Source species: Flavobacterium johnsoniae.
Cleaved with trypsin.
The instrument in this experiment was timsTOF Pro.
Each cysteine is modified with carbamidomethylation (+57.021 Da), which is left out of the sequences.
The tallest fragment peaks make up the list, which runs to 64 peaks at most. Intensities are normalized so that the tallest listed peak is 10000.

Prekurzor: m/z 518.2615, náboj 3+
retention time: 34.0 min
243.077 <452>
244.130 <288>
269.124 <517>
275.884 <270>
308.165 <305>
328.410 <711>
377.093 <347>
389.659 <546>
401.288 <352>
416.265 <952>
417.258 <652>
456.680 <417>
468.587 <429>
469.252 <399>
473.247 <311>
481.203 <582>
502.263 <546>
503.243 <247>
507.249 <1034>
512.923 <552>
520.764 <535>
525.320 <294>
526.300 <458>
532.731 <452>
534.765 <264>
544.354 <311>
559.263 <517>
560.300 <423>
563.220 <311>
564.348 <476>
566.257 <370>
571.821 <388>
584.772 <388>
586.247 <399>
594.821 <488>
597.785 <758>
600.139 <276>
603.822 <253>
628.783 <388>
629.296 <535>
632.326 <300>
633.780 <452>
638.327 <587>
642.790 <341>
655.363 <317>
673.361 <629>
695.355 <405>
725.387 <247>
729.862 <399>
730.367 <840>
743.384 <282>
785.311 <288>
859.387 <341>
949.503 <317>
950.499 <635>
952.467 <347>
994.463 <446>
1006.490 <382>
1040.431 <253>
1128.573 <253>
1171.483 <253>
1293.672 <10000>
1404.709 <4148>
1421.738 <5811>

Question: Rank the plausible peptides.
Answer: MQSTRPAGCYLIR, very high, 98%

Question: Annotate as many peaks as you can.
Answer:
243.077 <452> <b2-NH3>
244.130 <288> <unassigned>
269.124 <517> <unassigned>
275.884 <270> <unassigned>
308.165 <305> <unassigned>
328.410 <711> <unassigned>
377.093 <347> <unassigned>
389.659 <546> <unassigned>
401.288 <352> <y3>
416.265 <952> <unassigned>
417.258 <652> <unassigned>
456.680 <417> <unassigned>
468.587 <429> <unassigned>
469.252 <399> <unassigned>
473.247 <311> <internal QSTR>
481.203 <582> <unassigned>
502.263 <546> <unassigned>
503.243 <247> <unassigned>
507.249 <1034> <unassigned>
512.923 <552> <unassigned>
520.764 <535> <unassigned>
525.320 <294> <unassigned>
526.300 <458> <unassigned>
532.731 <452> <unassigned>
534.765 <264> <unassigned>
544.354 <311> <unassigned>
559.263 <517> <unassigned>
560.300 <423> <unassigned>
563.220 <311> <unassigned>
564.348 <476> <y4>
566.257 <370> <unassigned>
571.821 <388> <unassigned>
584.772 <388> <unassigned>
586.247 <399> <unassigned>
594.821 <488> <y10-H2O++>
597.785 <758> <unassigned>
600.139 <276> <unassigned>
603.822 <253> <y10++>
628.783 <388> <unassigned>
629.296 <535> <unassigned>
632.326 <300> <unassigned>
633.780 <452> <unassigned>
638.327 <587> <y11-H2O++>
642.790 <341> <unassigned>
655.363 <317> <unassigned>
673.361 <629> <unassigned>
695.355 <405> <unassigned>
725.387 <247> <unassigned>
729.862 <399> <unassigned>
730.367 <840> <unassigned>
743.384 <282> <unassigned>
785.311 <288> <unassigned>
859.387 <341> <unassigned>
949.503 <317> <y8>
950.499 <635> <unassigned>
952.467 <347> <unassigned>
994.463 <446> <unassigned>
1006.490 <382> <unassigned>
1040.431 <253> <unassigned>
1128.573 <253> <unassigned>
1171.483 <253> <unassigned>
1293.672 <10000> <y11>
1404.709 <4148> <y12-NH3>
1421.738 <5811> <y12>

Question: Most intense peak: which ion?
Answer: Peak at m/z 1293.672, assigned y11: the last 11 residues (STRPAGCYLIR), charge 1+.

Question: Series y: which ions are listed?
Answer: y3, y4, y8, y10, y11 and y12.

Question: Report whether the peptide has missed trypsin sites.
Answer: Zero missed sites.